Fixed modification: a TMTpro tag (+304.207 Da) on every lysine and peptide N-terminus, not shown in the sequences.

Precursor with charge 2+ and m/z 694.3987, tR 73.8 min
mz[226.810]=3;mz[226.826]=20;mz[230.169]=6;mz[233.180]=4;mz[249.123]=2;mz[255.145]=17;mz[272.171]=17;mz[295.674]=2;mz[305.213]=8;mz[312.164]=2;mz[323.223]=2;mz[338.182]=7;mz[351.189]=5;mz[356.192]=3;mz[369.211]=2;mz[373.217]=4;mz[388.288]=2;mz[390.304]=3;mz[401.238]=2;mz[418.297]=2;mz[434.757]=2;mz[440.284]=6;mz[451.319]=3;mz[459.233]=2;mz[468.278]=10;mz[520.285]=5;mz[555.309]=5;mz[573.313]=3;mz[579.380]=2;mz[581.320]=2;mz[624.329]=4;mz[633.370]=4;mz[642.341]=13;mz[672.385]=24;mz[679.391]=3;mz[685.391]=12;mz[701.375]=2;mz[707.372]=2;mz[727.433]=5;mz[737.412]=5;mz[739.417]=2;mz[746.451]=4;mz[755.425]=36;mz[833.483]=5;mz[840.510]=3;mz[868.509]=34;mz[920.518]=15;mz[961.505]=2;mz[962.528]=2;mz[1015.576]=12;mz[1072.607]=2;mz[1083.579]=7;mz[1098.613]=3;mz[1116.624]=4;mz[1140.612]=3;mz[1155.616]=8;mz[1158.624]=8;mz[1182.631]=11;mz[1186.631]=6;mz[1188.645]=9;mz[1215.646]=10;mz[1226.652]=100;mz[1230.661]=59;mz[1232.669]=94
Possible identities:
1) YSSLIFTPR	99%
Molecular formula: C59[13C]7H103N13[15N]2O17; Calculated monoisotopic mass: 1386.7832 Da; Mass error: -0.2 ppm; Explained intensity: 35%; Precursor neutral mass: 1386.783 Da; Residues the ladder does not order: P8-R9
Marked peaks: y(2)-NH3 at 255.15, y(2) at 272.17, whole tag at 305.21, y(3)-NH3 at 356.19, y(3) at 373.22, internal SSLI at 401.24, a(1) at 440.28, b(1) at 468.28, y(4) at 520.29, b(2) at 555.31, b(3)-H2O at 624.33, y(5) at 633.37, b(3) at 642.34, precursor-H2O^2 at 685.39, a(4) at 727.43, b(4)-H2O at 737.41, y(6) at 746.45, b(4) at 755.43, y(7) at 833.48, a(5) at 840.51, b(5) at 868.51, y(8) at 920.52, b(6) at 1015.58, b(7)-H2O at 1098.61, b(7) at 1116.62

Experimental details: The peptides result from digestion with trypsin. Acquired on Orbitrap Fusion Lumos.